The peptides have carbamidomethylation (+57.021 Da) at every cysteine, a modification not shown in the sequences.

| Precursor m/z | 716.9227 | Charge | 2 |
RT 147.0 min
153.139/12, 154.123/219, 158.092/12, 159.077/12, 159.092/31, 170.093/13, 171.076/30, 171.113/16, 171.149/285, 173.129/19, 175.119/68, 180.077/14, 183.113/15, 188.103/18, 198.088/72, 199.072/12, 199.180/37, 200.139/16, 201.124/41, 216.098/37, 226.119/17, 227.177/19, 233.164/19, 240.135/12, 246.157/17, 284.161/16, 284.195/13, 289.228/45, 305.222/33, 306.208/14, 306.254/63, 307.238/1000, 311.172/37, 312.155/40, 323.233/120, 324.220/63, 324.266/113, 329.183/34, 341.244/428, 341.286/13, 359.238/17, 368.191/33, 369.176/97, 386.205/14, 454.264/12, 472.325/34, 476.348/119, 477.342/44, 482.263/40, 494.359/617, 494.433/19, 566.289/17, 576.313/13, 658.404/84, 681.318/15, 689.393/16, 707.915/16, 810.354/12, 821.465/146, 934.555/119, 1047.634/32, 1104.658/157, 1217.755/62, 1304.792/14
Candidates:
#1 QSIGLLYWLLAR: high, 90%
Modifications: none
Calculated monoisotopic mass: 1431.8238 Da
Share of listed intensity explained: 26%
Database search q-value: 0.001
Measured neutral mass: 1431.831 Da
Fragment matches: 175.119 [y1], 246.157 [y2], 359.238 [y3], 472.325 [y4], 658.404 [y5], 821.465 [y6], 934.555 [y7], 1047.634 [y8], 1104.658 [y9], 1217.755 [y10], 1304.792 [y11], 216.098 [b2], 329.183 [b3], 386.205 [b4], 158.092 [y1-NH3], 198.088 [b2-H2O], 199.072 [b2-NH3], 311.172 [b3-H2O], 312.155 [b3-NH3], 368.191 [b4-H2O], 369.176 [b4-NH3], 482.263 [b5-NH3], 188.103 [a2], 707.915 [prec-H2O^2], 284.195 [internal IGL], 159.092 [W immonium]

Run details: The proteins underwent trypsin digestion. Fragmentation was carried out by HCD, with Q Exactive as the instrument.